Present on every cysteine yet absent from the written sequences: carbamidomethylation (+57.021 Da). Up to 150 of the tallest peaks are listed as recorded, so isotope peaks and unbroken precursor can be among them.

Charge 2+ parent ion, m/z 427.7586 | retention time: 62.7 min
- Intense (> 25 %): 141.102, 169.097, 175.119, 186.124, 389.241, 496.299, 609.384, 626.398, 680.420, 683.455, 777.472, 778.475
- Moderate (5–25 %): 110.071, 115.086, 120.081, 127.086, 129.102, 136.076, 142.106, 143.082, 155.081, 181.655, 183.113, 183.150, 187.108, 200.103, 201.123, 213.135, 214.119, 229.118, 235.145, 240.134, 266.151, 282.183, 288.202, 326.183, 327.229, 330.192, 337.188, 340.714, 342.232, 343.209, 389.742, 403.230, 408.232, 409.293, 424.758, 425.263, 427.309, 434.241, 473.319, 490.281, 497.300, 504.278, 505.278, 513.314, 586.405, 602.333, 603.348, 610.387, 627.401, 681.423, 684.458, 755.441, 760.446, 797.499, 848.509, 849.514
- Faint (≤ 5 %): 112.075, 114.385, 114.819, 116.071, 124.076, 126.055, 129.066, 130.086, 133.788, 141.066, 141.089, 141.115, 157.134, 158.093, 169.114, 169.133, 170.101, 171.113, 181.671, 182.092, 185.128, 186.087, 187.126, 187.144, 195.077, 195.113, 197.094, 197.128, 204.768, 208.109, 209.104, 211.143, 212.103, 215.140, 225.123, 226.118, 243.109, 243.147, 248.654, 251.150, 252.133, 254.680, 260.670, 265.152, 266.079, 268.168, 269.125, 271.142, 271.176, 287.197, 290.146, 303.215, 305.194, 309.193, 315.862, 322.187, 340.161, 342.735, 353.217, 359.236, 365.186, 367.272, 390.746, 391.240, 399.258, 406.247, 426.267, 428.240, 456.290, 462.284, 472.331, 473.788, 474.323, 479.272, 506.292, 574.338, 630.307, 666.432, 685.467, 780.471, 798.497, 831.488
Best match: VEIGLPAR
ID confidence: confident
Calculated monoisotopic mass: 853.5022 Da
Share of listed intensity explained: 12%
Cleavages seen: 6 of 7
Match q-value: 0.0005
Organism: Mycobacterium tuberculosis
Neutral mass: 853.503 Da
Order not shown by the fragments: P6-A7
Fragment ions: 175.119 = y1+; 626.398 = y6+; 513.314 = y5+; 201.123 = a2+; 229.118 = b2+; 343.209 = y3+; 326.183 = y3-NH3+; 627.401 = y6+ isotope; 755.441 = y7+; 158.093 = y1-NH3+; 456.290 = y4+

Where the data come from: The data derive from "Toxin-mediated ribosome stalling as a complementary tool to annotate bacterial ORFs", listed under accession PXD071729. Origin (species): Mycobacterium tuberculosis H37Rv. Proteins were subjected to digestion with trypsin. Instrument: Orbitrap Eclipse.